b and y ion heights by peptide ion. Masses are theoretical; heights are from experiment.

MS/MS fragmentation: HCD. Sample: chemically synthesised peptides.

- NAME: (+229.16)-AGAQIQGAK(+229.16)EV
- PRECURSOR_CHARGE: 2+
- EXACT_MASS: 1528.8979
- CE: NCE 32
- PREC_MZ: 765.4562
peak_mz abundance Annotation
301.207 0.45 b1
358.229 0.17 b2
429.266 0.35 b3
557.324 0.56 b4
604.387 0.22 y3
642.395 0.68 b9 2+
670.409 0.41 b5
675.424 0.10 y4
706.917 1.00 b10 2+
732.445 0.55 y5
798.467 0.37 b6
855.489 0.09 b7
860.504 0.44 y6
926.526 0.11 b8
973.588 0.22 y7
1101.646 0.12 y8
1172.684 0.06 y9
1229.705 0.21 y10

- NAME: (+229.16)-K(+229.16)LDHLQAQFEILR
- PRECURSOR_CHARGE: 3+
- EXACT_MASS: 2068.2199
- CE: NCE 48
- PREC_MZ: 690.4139
peak_mz abundance Annotation
175.119 0.30 y1
288.203 0.05 y2
294.218 0.05 b1 2+
350.760 0.04 b2 2+
401.287 0.09 y3
408.273 1.00 b3 2+
476.803 0.23 b4 2+
530.330 0.02 y4
533.345 0.08 b5 2+
587.428 0.05 b1
597.374 0.08 b6 2+
632.893 0.03 b7 2+
677.398 0.02 y5
805.457 0.01 y6
815.539 0.08 b3
876.494 0.03 y7
1004.552 0.02 y8
1117.636 0.02 y9
1254.695 0.02 y10

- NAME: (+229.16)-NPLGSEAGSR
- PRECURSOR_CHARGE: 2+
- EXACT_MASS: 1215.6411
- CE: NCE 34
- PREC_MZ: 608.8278
peak_mz abundance Annotation
175.119 0.21 y1
262.151 0.02 y2
319.172 0.03 y3
344.213 1.00 b1
390.210 0.42 y4
437.225 0.04 y9 2+
441.266 0.05 b2
519.252 0.02 y5
554.350 0.15 b3
606.284 0.04 y6
611.371 0.08 b4
663.306 0.15 y7
698.403 0.07 b5
776.390 0.06 y8
827.446 0.29 b6
873.442 0.79 y9
898.483 0.09 b7
955.505 0.06 b8
1042.537 0.08 b9

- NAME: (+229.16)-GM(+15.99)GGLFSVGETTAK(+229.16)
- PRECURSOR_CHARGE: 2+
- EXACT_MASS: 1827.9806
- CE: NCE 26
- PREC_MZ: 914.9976
peak_mz abundance Annotation
287.192 0.14 b1
376.276 0.79 y1
434.227 0.18 b2
447.313 0.44 y2
491.249 0.08 b3
548.270 0.11 b4
548.361 0.31 y3
649.408 0.57 y4
661.354 0.31 b5
778.451 0.16 y5
808.422 0.39 b6
835.472 1.00 y6
895.455 0.24 b7
934.541 0.34 y7
994.523 0.34 b8
1021.573 0.52 y8
1168.641 0.31 y9
1180.587 0.20 b10
1382.682 0.07 b12
1395.768 0.16 y12
1453.719 0.14 b13

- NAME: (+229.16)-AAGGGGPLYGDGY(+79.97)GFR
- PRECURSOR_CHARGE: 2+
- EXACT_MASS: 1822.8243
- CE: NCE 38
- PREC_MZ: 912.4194
peak_mz abundance Annotation
175.119 0.29 y1
301.207 0.49 b1
322.187 0.05 y2
372.244 0.27 b2
379.209 0.07 y3
429.266 0.16 b3
486.287 0.13 b4
543.309 0.16 b5
600.330 0.38 b6
622.238 0.02 y4
679.260 1.00 y5
697.383 0.04 b7
794.287 0.04 y6
810.467 0.28 b8
851.308 0.13 y7
973.530 0.10 b9
1014.372 0.08 y8
1030.552 0.04 b10
1145.579 0.20 b11
1202.600 0.03 b12
1224.509 0.05 y10
1281.530 0.03 y11
1338.551 0.03 y12
1395.573 0.04 y13
1452.594 0.05 y14
1523.631 0.06 y15
1649.720 0.03 b15

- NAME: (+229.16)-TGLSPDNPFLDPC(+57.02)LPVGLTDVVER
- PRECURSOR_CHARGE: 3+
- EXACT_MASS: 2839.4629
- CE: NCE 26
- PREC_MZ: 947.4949
peak_mz abundance Annotation
175.119 0.05 y1
304.162 0.05 y2
403.230 0.05 y3
416.232 0.01 y7 2+
501.323 0.11 b3
502.298 0.05 y4
542.803 0.19 y10 2+
588.355 0.23 b4
599.346 0.05 y11 2+
617.325 0.04 y5
718.373 0.10 y6
727.887 0.46 y13 2+
785.401 0.06 y14 2+
800.435 0.12 b6
831.457 0.05 y7
888.479 0.23 y8
914.478 0.67 b7
915.477 0.28 y16 2+
964.003 0.02 y17 2+
987.547 0.05 y9
1084.600 1.00 y10
1158.599 0.14 b9
1197.684 0.09 y11
1271.683 0.22 b10
1357.714 0.04 y12
1386.710 0.57 b11
1454.767 0.41 y13
1569.794 0.13 y14
1643.794 0.02 b13
1682.878 0.02 y15

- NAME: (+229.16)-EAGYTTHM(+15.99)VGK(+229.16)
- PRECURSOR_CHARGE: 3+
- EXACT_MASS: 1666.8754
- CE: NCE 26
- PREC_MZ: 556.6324
peak_mz abundance Annotation
340.204 0.07 y4 2+
376.276 0.17 y1
408.734 0.60 y5 2+
433.297 0.69 y2
459.257 0.08 y6 2+
495.248 0.77 b7 2+
532.366 0.81 y3
568.766 1.00 b8 2+
618.300 0.43 b9 2+
679.401 0.60 y4
751.382 0.16 b5
852.430 0.54 b6
989.489 0.10 b7

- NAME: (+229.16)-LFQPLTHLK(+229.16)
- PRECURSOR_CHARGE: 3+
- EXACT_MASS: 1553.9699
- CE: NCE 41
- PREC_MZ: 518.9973
peak_mz abundance Annotation
313.713 0.26 y3 2+
343.254 0.28 b1
364.237 0.02 y4 2+
376.276 0.65 y1
489.360 0.70 y2
490.323 0.44 b2
618.381 1.00 b3
626.419 0.24 y3
715.434 0.02 b4
727.466 0.15 y4
828.518 0.12 b5
929.566 0.06 b6
937.603 0.02 y6

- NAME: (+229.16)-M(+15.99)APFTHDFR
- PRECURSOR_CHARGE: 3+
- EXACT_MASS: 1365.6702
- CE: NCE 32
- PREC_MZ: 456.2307
peak_mz abundance Annotation
175.119 0.10 y1
287.640 0.47 y4 2+
322.187 1.00 y2
338.164 0.19 y5 2+
377.206 0.18 b1
437.214 0.39 y3
448.243 0.76 b2
460.225 0.07 y7 2+
495.743 0.05 y8 2+
523.252 0.06 b7 2+
545.295 0.02 b3
574.273 0.51 y4
675.321 0.43 y5
692.364 0.16 b4
793.412 0.08 b5
822.389 0.12 y6
919.442 0.06 y7
990.479 0.02 y8

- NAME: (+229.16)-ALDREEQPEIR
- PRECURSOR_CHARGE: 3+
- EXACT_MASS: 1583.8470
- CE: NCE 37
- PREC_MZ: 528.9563
peak_mz abundance Annotation
175.119 0.44 y1
257.653 0.06 y4 2+
288.203 0.92 y2
301.207 0.08 b1
343.213 0.08 b4 2+
407.735 0.06 b5 2+
414.291 0.11 b2
417.246 0.03 y3
472.256 0.28 b6 2+
514.298 0.39 y4
528.775 0.31 y8 2+
536.285 0.44 b7 2+
584.812 0.11 b8 2+
642.357 0.17 y5
642.831 0.06 y10 2+
649.333 1.00 b9 2+
705.875 0.14 b10 2+
771.400 0.08 y6
900.442 0.08 y7
1071.563 0.03 b7